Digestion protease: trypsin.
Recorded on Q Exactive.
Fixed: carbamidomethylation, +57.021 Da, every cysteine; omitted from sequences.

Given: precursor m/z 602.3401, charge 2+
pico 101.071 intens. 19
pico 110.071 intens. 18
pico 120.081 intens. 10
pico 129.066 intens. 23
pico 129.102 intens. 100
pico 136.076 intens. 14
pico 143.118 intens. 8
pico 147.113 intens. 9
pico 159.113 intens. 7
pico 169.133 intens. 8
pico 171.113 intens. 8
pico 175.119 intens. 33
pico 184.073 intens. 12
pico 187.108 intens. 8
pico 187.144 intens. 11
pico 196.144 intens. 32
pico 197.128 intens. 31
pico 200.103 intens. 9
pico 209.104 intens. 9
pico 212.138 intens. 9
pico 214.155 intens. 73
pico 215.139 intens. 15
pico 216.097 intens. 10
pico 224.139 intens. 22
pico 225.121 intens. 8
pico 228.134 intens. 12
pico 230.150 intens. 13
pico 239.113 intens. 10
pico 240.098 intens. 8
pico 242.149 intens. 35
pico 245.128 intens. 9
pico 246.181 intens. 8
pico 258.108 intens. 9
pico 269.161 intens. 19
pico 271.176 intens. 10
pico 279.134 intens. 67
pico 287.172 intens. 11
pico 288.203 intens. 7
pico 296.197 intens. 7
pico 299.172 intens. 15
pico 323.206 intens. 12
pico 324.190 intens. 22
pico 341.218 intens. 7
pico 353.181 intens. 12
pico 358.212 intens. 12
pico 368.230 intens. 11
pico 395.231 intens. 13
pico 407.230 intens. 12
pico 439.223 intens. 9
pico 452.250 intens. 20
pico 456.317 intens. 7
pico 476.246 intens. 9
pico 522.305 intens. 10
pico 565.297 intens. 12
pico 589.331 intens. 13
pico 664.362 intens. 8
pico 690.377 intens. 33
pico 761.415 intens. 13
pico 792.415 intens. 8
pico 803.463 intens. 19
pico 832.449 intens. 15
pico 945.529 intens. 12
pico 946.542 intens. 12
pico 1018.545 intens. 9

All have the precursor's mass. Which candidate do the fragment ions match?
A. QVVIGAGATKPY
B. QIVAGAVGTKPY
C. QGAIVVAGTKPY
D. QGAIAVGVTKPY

The answer is QIVAGAVGTKPY, option B. The counts of b and y ions that match are 3 for A, 7 for B, 3 for C and 3 for D.

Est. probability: 0.99
Fragment ions: y2 +PY (279.13); y3 +K (407.23); y5 +GT (565.30); y6 +V (664.36); y8 +GA (792.42); b2 +QI (242.15); b3 +V (341.22); b2-H2O (224.14); b2-NH3 (225.12); b3-H2O (323.21); b3-NH3 (324.19); b4-NH3 (395.23); b5-NH3 (452.25); b6-H2O (522.31); a1 (101.07); a2 (214.16); int(AGA) (200.10); int(VAG) (228.13); int(GTK-H2O) (269.16); int(GTK) (287.17); int(VAGA) (299.17); imm Y (136.08)